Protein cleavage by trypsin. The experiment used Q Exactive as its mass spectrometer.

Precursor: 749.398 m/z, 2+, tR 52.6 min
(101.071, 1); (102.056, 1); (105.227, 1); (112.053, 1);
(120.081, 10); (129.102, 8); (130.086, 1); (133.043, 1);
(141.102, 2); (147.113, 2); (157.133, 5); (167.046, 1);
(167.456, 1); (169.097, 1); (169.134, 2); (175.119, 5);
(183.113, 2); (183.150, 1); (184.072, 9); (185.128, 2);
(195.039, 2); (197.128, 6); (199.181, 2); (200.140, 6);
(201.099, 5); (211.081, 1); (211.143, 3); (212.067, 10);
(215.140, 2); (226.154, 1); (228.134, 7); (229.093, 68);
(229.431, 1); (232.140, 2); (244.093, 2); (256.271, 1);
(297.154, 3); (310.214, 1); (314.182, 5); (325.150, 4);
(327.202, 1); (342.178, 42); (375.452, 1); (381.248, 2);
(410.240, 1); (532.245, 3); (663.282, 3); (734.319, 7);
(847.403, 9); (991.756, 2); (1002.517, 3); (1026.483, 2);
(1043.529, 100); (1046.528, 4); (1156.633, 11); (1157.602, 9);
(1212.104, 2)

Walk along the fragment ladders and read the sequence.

The precursor ion (m/z 749.398, charge 2+) has a neutral mass of 1496.781 Da.

Take water plus a proton (19.018) as the start and read the y series from the C-terminus:
y1 175.119: +156.101 = R
y2 232.140: +57.021 = G
y? 532.245: +300.105 = maybe H + Y, or N + W; order not shown
y? 663.282: +131.037 = M
y? 734.319: +71.037 = A
y? 847.403: +113.084 = L/I
y? 1043.529: +196.126 = maybe P + V; order not shown
y? 1156.633: +113.104 = L/I
Intact peptide (MH+) less the final y ion: 341.16 = residues not identified by this step

b-ion series, N-terminus onward, starting at 1.007 (a proton):
b2 229.093: +228.086 = maybe M + P, or N + N; order not shown
b3 342.178: +113.085 = L/I

From these steps alone: (228.086 Da)LL(196.126 Da)LAM(300.105 Da)GR. I and L are not distinguished.

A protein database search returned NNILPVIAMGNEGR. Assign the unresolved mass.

Gap 228.086 -> NN (228.086)
Gap 196.126 -> PV (196.121)
Gap 300.105 -> GNE (300.107)
Calculated mass 1496.777 Da; observed 1496.781 Da.

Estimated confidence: 99%
Identified fragments: 102.056 = imm E; 157.133 = internal-IA-CO; 169.134 = internal-PV-CO; 175.119 = y1; 183.150 = internal-LP-CO; 185.128 = internal-IA; 197.128 = internal-PV; 200.140 = internal-NI-CO; 201.099 = a2; 211.081 = b2-H2O; 211.143 = internal-LP; 212.067 = b2-NH3; 228.134 = internal-NI; 229.093 = b2; 232.140 = y2; 244.093 = internal-NE; 310.214 = internal-LPV; 314.182 = a3; 325.150 = b3-NH3; 342.178 = b3; 381.248 = internal-PVIA; 532.245 = y5; 663.282 = y6; 734.319 = y7; 847.403 = y8; 1043.529 = y10; 1156.633 = y11